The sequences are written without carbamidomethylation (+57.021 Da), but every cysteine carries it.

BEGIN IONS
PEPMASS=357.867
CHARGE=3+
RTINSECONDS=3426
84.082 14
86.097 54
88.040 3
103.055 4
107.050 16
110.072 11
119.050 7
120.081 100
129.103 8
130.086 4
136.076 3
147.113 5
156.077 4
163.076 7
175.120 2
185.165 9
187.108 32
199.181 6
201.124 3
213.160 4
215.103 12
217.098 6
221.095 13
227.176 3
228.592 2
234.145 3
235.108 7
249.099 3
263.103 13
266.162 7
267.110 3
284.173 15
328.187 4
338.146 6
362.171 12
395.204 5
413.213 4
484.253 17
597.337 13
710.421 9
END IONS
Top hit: FDVLLAEHK 0.99
PTMs: none | Molecular formula: C50H78N12O14 | Calculated monoisotopic mass: 1070.5760 Da | Matched intensity: 85% | Source protein: Ataxin-7 (ATXN7, O15265) | Protein's organism: Homo sapiens | Neutral mass: 1070.579 Da | Order taken from the database: F1-D2
Peak assignments: 84.082 (imm(K-NH3)); 86.097 (imm(L/I)); 88.040 (imm(D)); 110.072 (imm(H)); 120.081 (imm(F)); 129.103 (y(1)-H2O); 130.086 (y(1)-NH3); 147.113 (y(1)); 185.165 (int(VL-CO)); 187.108 (int(DV-CO)); 199.181 (int(LL-CO)); 213.160 (int(VL)); 215.103 (int(DV)); 227.176 (int(LL)); 235.108 (a(2)); 249.099 (int(EH-H2O)); 263.103 (b(2)); 266.162 (y(2)-H2O); 267.110 (int(EH)); 284.173 (y(2)); 328.187 (int(DVL)); 338.146 (int(AEH)); 362.171 (b(3)); 395.204 (y(3)-H2O); 413.213 (y(3)); 484.253 (y(4)); 597.337 (y(5)); 710.421 (y(6))

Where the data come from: The sample under study is from Homo sapiens. Conditions of this sample: treatment: SP1 motif DNA; method: label-free; reduction/alkylation: TCEP and MMTS. Protease: trypsin. The technique used to fragment the peptides was HCD.